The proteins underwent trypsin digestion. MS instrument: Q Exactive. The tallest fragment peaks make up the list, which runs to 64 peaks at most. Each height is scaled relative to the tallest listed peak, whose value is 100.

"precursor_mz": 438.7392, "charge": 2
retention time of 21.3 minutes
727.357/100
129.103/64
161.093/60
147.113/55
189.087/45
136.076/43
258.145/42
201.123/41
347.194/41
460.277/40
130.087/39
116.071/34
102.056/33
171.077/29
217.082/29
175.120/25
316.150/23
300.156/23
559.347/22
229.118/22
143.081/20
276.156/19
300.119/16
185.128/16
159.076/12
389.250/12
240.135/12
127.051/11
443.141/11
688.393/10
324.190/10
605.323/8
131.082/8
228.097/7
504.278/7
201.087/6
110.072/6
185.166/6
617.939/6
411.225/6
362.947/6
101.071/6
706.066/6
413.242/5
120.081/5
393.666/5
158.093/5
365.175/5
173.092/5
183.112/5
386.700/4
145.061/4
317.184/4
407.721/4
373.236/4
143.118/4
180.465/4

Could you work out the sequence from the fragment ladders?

The precursor m/z of 438.7392 at charge 2+ translates to a neutral mass of 875.464 Da.

From the C-terminus, the y series, with water plus one proton (19.018) as its origin:
y1 147.113: +128.095 = K
y2 276.156: +129.043 = E
y3 347.194: +71.038 = A
y4 460.277: +113.083 = L/I
y5 559.347: +99.070 = V
y6 688.393: +129.046 = E
From the last y ion to the intact peptide (MH+): 188.08 = a gap consistent with G + M, or S + T

From these steps alone: [188.08 Da]EVLAEK. Each L may be isoleucine.

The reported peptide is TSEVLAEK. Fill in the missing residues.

TS weighs 188.080, for the gap of 188.08.
The whole peptide comes to 875.460 Da, against 875.464 measured.

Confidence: high
Assigned peaks: y1 at 147.11, y2 at 276.16, y3 at 347.19, y4 at 460.28, y5 at 559.35, y6 at 688.39, b2 at 189.09, y1-H2O at 129.10, y1-NH3 at 130.09, y2-H2O at 258.15, b2-H2O at 171.08, b3-H2O at 300.12, a2 at 161.09, internal SEV at 316.15, internal EVLA at 413.24, imm(E) at 102.06